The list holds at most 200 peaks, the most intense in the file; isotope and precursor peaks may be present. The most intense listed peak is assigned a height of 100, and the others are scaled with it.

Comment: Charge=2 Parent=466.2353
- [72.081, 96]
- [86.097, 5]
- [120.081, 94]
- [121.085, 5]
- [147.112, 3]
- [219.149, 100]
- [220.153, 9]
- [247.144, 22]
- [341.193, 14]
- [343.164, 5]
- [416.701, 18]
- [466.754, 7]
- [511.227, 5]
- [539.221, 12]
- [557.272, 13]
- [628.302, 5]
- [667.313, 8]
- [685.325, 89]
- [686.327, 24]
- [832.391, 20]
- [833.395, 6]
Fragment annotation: y1 +K 147.11, y3 +GH 341.19, y5 +TD 557.27, y6 +A 628.30, y7 +G 685.33, y7²⁺ 343.16, y8 +F 832.39, y8²⁺ 416.70, b2 +VF 247.14, y7-H2O 667.31, a2 219.15, immonium V 72.08, immonium F 120.08, immonium F+i 121.09, a2+i 220.15, y7+i 686.33, y8+i 833.40
Sequences that fit:
* VFGATDGHK	0.99
Molecular formula: C41H62N12O13 | Share of listed intensity explained: 95% | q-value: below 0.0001 | Protein's organism: Pseudomonas putida | Measured neutral mass: 930.456 Da | Order not shown by the fragments: T5-D6, G7-H8

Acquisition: The sample derives from Pseudomonas putida KT2440. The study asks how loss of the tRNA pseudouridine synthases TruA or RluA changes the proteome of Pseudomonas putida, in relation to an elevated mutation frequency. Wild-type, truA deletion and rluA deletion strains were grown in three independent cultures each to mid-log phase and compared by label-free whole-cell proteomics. The peptides result from digestion with trypsin. What were the spectra measured on? LTQ Orbitrap XL.